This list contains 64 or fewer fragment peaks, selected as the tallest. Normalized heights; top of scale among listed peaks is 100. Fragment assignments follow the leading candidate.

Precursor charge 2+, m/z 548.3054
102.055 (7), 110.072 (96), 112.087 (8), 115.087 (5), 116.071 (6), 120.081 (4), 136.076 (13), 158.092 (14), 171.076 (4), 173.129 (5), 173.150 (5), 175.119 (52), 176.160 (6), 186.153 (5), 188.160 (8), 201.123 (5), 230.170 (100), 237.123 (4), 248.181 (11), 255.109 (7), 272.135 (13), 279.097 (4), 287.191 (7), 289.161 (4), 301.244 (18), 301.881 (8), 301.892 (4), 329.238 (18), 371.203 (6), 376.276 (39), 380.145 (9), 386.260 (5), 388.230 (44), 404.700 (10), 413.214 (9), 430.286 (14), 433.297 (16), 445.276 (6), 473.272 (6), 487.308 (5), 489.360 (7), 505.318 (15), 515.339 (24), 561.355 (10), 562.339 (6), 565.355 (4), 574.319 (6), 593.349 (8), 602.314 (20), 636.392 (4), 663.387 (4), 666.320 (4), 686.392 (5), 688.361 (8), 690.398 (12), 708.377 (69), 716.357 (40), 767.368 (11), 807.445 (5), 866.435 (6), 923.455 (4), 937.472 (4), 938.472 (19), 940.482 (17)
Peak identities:
immonium R-NH3 112.087
immonium Y 136.076
y1-NH3 158.092
y1 175.119
cleaved tag 230.170
y2-NH3 272.135
y2 289.161
a1 301.244
b1 329.238
y3-NH3 371.203
int(TYD) 380.145
y3 388.230
b2 430.286
a3 565.355
b3 593.349
y5 666.320
b4 708.377
y6 767.368
b5 807.445
Call: (+229.16)-VTYDVNR
Probability: 0.99
Other contenders: none
Elemental formula: C45[13C]4H79N12[15N]O15; Theoretical neutral mass: 1094.5923 Da; Precursor error: +3.6 ppm; Cleavages seen: 6 of 6; Observed mass: 1094.596 Da; Order not fixed by the main ion series: none
Probable co-eluting peptide: (+229.16)-GWENHVEGQK(+229.16) (3+), giving y1 376.276, b2 473.272, y3 561.355, b3 602.314, y4 690.398, b4 716.357

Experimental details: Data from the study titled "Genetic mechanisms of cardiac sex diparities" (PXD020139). The material is from Mus musculus. Sample details: material: heart; mixed conditions: sexes and strains or genotypes in one TMT set; fraction: 3. The enzyme used for digestion was trypsin. Instrument used: Q Exactive HF. Fragmentation used: HCD.